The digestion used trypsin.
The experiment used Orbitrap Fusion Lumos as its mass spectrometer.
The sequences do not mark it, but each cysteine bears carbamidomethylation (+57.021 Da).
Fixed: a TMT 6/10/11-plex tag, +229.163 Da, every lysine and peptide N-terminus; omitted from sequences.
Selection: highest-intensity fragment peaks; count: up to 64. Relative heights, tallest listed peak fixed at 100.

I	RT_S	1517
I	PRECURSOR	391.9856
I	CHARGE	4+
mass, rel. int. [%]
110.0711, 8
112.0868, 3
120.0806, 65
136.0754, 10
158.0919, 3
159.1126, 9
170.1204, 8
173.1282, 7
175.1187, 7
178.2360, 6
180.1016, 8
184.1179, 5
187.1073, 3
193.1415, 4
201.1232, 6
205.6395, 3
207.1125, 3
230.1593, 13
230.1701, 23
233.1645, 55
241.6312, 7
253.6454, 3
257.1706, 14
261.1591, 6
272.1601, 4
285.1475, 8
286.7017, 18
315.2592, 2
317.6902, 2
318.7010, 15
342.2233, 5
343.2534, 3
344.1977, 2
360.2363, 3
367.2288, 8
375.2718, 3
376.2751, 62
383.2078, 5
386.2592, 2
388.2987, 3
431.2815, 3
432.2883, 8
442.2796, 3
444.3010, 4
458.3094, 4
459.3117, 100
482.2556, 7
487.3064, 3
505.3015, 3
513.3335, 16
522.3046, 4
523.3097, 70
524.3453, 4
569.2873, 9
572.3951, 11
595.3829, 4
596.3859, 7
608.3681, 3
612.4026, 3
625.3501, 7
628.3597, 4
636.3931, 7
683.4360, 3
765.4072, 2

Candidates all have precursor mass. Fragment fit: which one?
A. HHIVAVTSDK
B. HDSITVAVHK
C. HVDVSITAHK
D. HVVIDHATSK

HDSITVAVHK, labeled B.

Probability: 99%
Fragment ions: 376.2751 -> y1, 230.1701 -> cleaved tag, 513.3335 -> y2, 257.1706 -> y2++, 569.2873 -> b3, 110.0711 -> imm. H, 367.2288 -> b1, 285.1475 -> b3++, 241.6312 -> b2++, 482.2556 -> b2, 184.1179 -> b1++, 342.2233 -> y4++, 383.2078 -> b5-H2O++, 272.1601 -> internal TVA, 683.4360 -> y4, 612.4026 -> y3, 442.2796 -> y6++, 765.4072 -> b5-H2O